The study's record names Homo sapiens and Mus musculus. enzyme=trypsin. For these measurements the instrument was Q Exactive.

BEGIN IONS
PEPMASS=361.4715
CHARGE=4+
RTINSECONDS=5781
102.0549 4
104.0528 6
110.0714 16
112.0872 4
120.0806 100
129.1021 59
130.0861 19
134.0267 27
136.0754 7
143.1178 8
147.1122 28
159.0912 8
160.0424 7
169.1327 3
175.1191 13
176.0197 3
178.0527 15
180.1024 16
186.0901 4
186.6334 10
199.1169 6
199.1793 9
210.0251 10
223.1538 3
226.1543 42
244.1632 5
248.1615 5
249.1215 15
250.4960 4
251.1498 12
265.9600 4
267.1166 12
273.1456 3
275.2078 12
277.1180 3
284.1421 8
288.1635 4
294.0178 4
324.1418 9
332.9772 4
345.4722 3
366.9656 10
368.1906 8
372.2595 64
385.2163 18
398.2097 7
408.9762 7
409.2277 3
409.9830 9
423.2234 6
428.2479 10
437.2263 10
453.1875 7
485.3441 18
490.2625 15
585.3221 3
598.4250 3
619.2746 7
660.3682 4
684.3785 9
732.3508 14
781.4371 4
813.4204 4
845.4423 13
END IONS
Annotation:
y1 147.1122
y2 275.2078
y3 372.2595
y3(2+) 186.6334
y4 485.3441
y5 598.4250
b6 732.3508
b7 845.4423
b7(2+) 423.2234
y1-H2O 129.1021
y1-NH3 130.0861
precursor-CH4SO(4+) 345.4722
Imm-E 102.0549
Imm-M 104.0528
ID: LM(+15.99)DKVELLLPKK
Confidence in the match: secure
Next best: none close
PTMs: oxidation on M2 | Formula: C66H119N15O18S | Calculated monoisotopic mass: 1441.8578 Da | Share of listed intensity explained: 33% | From protein: Mitochondrial pyruvate carrier 2 (Mpc2, Q9D023) | Observed mass: 1441.857 Da